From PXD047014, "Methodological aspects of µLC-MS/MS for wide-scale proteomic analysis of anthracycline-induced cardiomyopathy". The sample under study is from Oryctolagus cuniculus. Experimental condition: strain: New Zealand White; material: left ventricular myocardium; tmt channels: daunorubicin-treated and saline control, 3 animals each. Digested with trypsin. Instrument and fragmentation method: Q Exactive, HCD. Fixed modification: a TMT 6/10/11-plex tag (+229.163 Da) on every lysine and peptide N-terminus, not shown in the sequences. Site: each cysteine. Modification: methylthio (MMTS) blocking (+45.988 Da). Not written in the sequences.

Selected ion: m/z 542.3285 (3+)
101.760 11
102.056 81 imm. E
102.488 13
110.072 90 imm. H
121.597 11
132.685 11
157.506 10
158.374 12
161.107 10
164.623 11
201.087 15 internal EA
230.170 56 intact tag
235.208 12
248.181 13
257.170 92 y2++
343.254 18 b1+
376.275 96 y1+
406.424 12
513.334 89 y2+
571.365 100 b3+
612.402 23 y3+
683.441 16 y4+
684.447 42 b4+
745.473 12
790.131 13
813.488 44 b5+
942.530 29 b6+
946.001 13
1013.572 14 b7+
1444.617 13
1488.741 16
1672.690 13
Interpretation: LLDIEEAVHK - secure, 99%
Formula: C68[13C]8H127N15[15N]2O21
Bonds covered: 8 of 9
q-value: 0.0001
Measured neutral mass: 1623.964 Da